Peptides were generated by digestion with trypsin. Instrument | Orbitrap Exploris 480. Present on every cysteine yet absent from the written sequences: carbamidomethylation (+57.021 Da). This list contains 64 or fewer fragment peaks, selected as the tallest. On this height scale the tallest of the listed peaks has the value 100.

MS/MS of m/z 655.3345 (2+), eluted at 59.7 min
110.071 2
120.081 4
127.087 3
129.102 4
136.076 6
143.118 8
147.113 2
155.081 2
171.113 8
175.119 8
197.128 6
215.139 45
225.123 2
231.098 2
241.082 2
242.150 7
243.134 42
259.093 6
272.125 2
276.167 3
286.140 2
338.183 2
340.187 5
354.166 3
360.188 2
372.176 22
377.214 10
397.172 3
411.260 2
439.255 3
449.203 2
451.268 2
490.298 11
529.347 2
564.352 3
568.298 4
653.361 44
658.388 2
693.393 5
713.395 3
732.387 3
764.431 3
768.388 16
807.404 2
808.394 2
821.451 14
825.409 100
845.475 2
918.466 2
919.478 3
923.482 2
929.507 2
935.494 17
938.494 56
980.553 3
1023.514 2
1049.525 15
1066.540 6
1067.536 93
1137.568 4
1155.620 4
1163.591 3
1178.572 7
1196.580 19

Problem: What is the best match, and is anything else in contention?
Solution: LEELGDYLTTR, probability 0.99

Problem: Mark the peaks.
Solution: Y immonium = 136.076; y1 = 175.119; a2 = 215.139; b2-H2O = 225.123; internal-EE-CO = 231.098; internal-EE-H2O = 241.082; b2 = 243.134; internal-EE = 259.093; y2 = 276.167; internal-LGD = 286.140; b3-H2O = 354.166; y3-NH3 = 360.188; b3 = 372.176; y3 = 377.214; internal-LGDY = 449.203; y4 = 490.298; y5 = 653.361; y6 = 768.388; y7-H2O = 807.404; y7 = 825.409; y8 = 938.494; y9-H2O = 1049.525; y9 = 1067.536; y10-H2O = 1178.572; y10 = 1196.580
Likely also present: GLAMNGAEIIYR/2 at m/z 654.34, with b2 = 171.113; b3 = 242.150; y2 = 338.183; y3 = 451.268; y4 = 564.352; y5 = 693.393; y6 = 764.431; y7 = 821.451; y8 = 935.494; y9 = 1066.540; y10 = 1137.568